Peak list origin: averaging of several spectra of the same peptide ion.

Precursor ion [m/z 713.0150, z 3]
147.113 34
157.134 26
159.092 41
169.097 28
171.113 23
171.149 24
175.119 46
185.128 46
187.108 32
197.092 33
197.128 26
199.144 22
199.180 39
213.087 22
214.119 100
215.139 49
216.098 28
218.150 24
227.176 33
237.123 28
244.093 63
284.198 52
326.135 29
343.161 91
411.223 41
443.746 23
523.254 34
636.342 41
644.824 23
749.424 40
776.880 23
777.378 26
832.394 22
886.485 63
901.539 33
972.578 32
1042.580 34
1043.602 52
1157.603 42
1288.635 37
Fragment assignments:
m/z 147.113: y1
m/z 218.150: y2
m/z 523.254: y5
m/z 636.342: y6
m/z 749.424: y7
m/z 886.485: y8
m/z 443.746: y8²⁺
m/z 1042.580: y10
m/z 1157.603: y11
m/z 1288.635: y12
m/z 644.824: y12²⁺
m/z 776.880: y14²⁺
m/z 214.119: b2
m/z 343.161: b3
m/z 197.092: b2-NH3
m/z 326.135: b3-NH3
m/z 199.180: internal-LI-CO
m/z 216.098: internal-NE-CO
m/z 227.176: internal-LI
m/z 244.093: internal-NE
m/z 777.378: y14²⁺ M+1
Peptide call: VNEIETYMDGVHLICTTAK, near certain, 99%
Modified residues: none
Calculated mass: 2136.0231 Da
Share of listed intensity explained: 57%
Cleavages seen: 12 of 18
Taxon: Escherichia coli
Residues the ladder does not order: V1-N2, I4-E5, T6-Y7, G10-V11, C15-T17

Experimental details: Taxonomy: Escherichia coli. Spectra were acquired by HCD fragmentation.